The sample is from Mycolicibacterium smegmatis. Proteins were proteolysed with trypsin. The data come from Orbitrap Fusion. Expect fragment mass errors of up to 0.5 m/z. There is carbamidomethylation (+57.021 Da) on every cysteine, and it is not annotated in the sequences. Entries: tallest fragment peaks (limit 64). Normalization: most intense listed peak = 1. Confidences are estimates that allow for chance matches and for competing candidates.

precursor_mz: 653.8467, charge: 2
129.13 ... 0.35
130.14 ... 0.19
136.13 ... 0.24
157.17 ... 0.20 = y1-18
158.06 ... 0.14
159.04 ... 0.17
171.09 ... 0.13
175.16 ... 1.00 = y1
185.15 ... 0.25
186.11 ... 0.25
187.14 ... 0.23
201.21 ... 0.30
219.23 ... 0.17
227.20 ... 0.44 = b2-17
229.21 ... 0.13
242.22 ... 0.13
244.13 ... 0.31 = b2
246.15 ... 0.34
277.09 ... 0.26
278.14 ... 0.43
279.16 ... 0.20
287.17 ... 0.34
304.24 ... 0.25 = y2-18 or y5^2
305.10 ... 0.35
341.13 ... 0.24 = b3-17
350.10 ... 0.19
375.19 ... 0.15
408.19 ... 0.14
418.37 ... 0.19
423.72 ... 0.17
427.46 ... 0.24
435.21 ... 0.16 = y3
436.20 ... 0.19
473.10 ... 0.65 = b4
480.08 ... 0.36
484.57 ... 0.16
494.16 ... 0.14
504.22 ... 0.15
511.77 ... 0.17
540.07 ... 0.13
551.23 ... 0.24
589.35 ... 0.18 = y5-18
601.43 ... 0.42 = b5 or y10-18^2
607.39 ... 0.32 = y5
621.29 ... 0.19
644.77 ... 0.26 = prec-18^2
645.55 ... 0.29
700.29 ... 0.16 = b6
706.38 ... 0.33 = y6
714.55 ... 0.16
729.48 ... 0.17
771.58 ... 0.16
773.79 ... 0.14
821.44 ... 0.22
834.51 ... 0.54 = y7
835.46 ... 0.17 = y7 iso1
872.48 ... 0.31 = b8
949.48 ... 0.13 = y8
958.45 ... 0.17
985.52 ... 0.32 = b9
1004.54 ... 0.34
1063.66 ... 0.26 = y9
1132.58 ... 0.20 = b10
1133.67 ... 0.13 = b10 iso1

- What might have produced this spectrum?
  SRNDQVATLFR
Match probability: 0.99

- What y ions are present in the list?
  y1, y3, y5, y6, y7, y8 and y9.

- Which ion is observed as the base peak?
  m/z 175.16 is labelled y1, which refers to the last residue (R), charge 1+.

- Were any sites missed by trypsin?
  Yes, 1; the enzyme did not cut after R2.

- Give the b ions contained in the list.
  b2, b4, b6, b8, b9 and b10.